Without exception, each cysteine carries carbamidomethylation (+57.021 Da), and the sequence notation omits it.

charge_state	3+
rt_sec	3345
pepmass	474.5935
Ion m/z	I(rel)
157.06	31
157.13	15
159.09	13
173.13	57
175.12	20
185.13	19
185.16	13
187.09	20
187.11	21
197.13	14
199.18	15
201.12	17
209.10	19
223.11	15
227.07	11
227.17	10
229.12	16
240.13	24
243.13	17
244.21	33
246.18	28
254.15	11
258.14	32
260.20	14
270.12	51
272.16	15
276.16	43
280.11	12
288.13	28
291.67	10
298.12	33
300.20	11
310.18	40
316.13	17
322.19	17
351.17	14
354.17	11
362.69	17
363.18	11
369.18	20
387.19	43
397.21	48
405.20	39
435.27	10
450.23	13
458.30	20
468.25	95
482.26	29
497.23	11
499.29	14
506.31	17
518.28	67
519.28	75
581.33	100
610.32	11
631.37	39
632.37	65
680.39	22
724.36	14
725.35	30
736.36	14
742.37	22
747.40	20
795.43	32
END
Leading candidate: QKELQDVLASYK
Confidence in the match: 0.99
Could also be: none
Mods: none
Calculated monoisotopic mass: 1420.7562 Da
Precursor error: +1.7 ppm
Share of listed intensity explained: 34%
Backbone bonds with an ion: 7 of 11
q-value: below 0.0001
Measured neutral mass: 1420.759 Da
Order not fixed by the main ion series: Q1-L4, Y11-K12
What each peak is: 581.33 -> y5 | 468.25 -> y4 | 397.21 -> y3 | 310.18 -> y2 | 795.43 -> y7 | 725.35 -> b6-NH3 | 482.26 -> b4-NH3 | 240.13 -> b2-NH3 | 742.37 -> b6 | 680.39 -> y6 | 369.18 -> b3-NH3 | 362.69 -> b6-H2O^2 | 272.16 -> int. LAS | 499.29 -> b4 | 724.36 -> b6-H2O | 450.23 -> y4-H2O | 363.18 -> b6-NH3^2 | 254.15 -> int. LAS-H2O | 610.32 -> b5-NH3

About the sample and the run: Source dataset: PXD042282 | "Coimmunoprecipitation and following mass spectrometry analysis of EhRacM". The sample material stems from Entamoeba histolytica HM-1:IMSS. The sample: strain: HM-1:IMSS; material: trophozoites; genotype: HA-EhRacM overexpression; treatment: DSP crosslinking; medium: BIS medium; extract: anti-HA co-immunoprecipitation eluate. Proteolysis was carried out with trypsin. The instrument used was Orbitrap Fusion Lumos.